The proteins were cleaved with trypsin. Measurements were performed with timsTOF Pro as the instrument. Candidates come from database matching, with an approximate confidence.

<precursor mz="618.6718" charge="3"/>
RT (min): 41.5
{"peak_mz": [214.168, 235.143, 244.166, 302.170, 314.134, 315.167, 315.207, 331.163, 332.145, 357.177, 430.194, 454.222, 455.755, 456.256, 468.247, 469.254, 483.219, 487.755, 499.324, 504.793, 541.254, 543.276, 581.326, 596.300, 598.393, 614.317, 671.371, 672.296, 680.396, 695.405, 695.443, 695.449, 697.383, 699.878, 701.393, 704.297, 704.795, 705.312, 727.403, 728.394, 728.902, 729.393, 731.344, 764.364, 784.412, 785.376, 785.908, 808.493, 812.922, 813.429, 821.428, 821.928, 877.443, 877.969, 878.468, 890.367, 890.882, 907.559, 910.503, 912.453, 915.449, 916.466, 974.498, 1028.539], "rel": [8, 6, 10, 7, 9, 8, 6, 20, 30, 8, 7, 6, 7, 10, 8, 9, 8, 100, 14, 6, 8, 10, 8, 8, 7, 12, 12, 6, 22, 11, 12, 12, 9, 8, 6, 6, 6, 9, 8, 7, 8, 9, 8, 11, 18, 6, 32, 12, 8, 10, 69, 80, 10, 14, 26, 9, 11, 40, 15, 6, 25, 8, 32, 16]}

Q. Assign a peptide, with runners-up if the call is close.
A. VLADGGSLIIMSHMGKPK
Certainty: 99%
Close rivals: n/a

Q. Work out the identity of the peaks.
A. 244.166 is y2, 315.167 is internal GGSL, 357.177 is internal LADG, 454.222 is internal HMGK, 671.371 is y12++, 697.383 is y6, 699.878 is y13++, 728.394 is y14++, 728.902 is y14++ M+1, 784.412 is y7, 785.908 is y15++, 812.922 is y16-NH3++, 813.429 is y16-NH3++ M+1, 821.428 is y16++, 821.928 is y16++ M+1, 877.969 is y17++, 878.468 is y17++ M+1, 915.449 is y8, 1028.539 is y9